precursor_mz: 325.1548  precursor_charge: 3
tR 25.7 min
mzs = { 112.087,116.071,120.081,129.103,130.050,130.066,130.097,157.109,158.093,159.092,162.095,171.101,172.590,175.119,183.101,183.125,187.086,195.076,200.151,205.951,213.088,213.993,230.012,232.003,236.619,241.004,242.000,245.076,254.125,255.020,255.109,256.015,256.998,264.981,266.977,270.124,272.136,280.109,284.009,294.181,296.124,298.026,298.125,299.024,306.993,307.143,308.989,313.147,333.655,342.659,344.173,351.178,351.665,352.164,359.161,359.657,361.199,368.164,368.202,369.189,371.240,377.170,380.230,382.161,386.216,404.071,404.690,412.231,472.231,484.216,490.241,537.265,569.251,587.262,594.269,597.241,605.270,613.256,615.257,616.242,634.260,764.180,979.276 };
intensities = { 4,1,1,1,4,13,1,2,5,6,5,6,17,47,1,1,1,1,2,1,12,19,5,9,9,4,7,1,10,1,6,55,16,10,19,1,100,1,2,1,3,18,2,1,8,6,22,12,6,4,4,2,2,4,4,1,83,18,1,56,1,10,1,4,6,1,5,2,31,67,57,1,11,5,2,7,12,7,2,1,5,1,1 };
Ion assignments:
175.12 y1 +R
361.20 y2 +W
490.24 y3 +E
605.27 y4 +D
351.67 y5^2 +P
272.14 b2 +RD
369.19 b3 +P
484.22 b4 +D
613.26 b5 +E
157.11 y1-H2O
158.09 y1-NH3
344.17 y2-NH3
172.59 y2-NH3^2
472.23 y3-H2O
236.62 y3-H2O^2
587.26 y4-H2O
342.66 y5-H2O^2
254.13 b2-H2O
255.11 b2-NH3
351.18 b3-H2O
352.16 b3-NH3
298.13 b5-H2O^2
213.09 int DP
245.08 int DE
112.09 imm R-NH3
159.09 imm W
Putative peptide: RDPDEWR - firm
Formula: C41H60N14O14
Monoisotopic mass: 972.4413 Da
Matched intensity: 61%
Backbone bonds with an ion: 5 of 6
From protein: Vesicle transport protein USE1 (USE1, Q9NZ43)
Residues: 25-31
Protein's organism: Homo sapiens
Residues the ladder does not order: R1-D2

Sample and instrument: Species of origin: Homo sapiens. The protein sample was treated with trypsin for digestion. How were the ions fragmented? By HCD.